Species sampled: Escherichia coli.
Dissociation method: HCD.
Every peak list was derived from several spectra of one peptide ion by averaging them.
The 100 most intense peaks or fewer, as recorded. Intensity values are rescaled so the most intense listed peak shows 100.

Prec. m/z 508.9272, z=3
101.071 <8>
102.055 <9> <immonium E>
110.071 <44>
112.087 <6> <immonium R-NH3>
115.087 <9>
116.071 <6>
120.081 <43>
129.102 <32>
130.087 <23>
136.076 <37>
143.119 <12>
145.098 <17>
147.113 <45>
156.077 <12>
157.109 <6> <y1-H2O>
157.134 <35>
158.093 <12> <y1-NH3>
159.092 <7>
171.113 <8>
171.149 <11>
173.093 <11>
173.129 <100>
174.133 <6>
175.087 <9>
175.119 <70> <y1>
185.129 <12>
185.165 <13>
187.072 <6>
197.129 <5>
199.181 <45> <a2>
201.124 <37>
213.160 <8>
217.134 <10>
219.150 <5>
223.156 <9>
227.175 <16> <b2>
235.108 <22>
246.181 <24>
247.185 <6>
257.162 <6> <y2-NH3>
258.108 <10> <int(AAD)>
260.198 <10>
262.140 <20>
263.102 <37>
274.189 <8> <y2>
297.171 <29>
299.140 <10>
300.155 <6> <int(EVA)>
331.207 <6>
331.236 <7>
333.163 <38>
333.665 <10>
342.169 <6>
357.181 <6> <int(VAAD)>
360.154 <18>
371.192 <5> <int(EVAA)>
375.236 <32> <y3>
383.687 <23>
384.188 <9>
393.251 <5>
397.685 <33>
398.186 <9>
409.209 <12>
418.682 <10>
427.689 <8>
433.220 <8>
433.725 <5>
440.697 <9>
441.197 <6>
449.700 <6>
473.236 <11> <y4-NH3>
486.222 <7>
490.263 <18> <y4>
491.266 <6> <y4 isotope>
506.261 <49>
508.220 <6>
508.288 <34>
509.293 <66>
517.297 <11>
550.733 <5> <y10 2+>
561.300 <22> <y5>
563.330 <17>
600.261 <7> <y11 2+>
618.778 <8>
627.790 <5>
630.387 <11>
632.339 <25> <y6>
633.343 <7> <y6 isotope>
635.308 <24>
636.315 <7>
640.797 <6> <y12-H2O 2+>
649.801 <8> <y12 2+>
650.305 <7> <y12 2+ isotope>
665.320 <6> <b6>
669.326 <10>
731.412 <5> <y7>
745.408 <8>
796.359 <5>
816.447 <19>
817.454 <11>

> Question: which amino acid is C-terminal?
Residue: arginine (R).

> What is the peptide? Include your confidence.
IIVVSDEVAADTVR + a potassium ion in place of a proton (+37.956 Da) (site open) - near certain

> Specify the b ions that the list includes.
b2 and b6.